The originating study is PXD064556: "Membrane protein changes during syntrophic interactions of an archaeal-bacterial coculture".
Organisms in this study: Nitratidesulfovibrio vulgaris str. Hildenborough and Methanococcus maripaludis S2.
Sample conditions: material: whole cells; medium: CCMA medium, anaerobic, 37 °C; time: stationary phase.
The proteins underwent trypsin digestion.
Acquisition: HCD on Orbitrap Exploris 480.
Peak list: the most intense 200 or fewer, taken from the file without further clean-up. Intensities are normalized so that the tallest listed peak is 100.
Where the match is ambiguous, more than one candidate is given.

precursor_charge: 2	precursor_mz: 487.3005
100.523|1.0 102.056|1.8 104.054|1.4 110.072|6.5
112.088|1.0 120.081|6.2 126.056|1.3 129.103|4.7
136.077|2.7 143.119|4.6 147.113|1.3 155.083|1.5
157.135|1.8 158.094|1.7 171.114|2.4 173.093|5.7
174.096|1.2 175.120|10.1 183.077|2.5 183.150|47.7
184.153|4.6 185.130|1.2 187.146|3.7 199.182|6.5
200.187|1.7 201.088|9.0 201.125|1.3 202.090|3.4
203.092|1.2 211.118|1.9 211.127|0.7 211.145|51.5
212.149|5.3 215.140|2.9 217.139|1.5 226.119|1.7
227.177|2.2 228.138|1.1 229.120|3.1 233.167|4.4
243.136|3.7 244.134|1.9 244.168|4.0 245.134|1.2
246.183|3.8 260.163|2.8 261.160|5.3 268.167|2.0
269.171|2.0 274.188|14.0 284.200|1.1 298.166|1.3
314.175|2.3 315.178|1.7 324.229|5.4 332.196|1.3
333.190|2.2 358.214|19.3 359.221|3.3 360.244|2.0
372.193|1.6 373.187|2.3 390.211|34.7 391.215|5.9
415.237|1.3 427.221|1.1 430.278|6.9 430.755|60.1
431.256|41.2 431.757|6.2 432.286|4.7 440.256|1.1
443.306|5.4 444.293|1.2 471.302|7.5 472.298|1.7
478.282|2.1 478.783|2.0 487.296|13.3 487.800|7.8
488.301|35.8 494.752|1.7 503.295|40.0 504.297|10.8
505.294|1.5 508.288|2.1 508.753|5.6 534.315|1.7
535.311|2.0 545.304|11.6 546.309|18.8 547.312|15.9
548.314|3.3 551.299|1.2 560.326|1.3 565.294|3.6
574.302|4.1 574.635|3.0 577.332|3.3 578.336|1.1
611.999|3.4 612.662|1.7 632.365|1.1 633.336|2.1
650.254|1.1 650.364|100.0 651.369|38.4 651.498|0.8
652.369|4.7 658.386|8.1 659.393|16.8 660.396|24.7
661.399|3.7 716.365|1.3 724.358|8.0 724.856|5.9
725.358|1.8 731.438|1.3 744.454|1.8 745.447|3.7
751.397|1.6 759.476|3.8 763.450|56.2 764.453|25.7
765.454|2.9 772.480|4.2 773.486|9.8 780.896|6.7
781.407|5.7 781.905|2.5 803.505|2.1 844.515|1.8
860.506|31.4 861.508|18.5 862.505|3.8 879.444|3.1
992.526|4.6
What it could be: {"IPLFIGSAR": "confident"}
Precursor error: +11.1 ppm
Bond coverage: 7 of 8
From protein: Fructose-1,6-bisphosphatase class 1 (fbp, Q72AZ9)
Residues: 315-323
Species: Nitratidesulfovibrio vulgaris
Neutral mass: 972.586 Da
Residues the ladder does not order: S7-A8
Assignments: 175.120 y1 +R, 333.190 y3 +SA, 390.211 y4 +G, 503.295 y5 +I, 650.364 y6 +F, 763.450 y7 +L, 860.506 y8 +P, 430.755 y8^2, 211.145 b2 +IP, 324.229 b3 +L, 471.302 b4 +F, 158.094 y1-NH3, 315.178 y3-H2O, 373.187 y4-NH3, 633.336 y6-NH3, 183.150 a2, 443.306 a4, 487.296 prec^2, 143.119 int(IG-CO), 171.114 int(IG), 233.167 int(LF-CO), 261.160 int(LF), 358.214 int(PLF), 112.088 Imm-R-NH3, 120.081 Imm-F, 184.153 a2 iso1, 212.149 b2 iso1, 359.221 int(PLF) iso1, 391.215 y4 iso1, 431.256 y8^2 iso1, 431.757 y8^2 iso2, 487.800 prec^2 iso1, 504.297 y5 iso1, 651.369 y6 iso1, 652.369 y6 iso2, 764.453 y7 iso1, 765.454 y7 iso2, 861.508 y8 iso1, 862.505 y8 iso2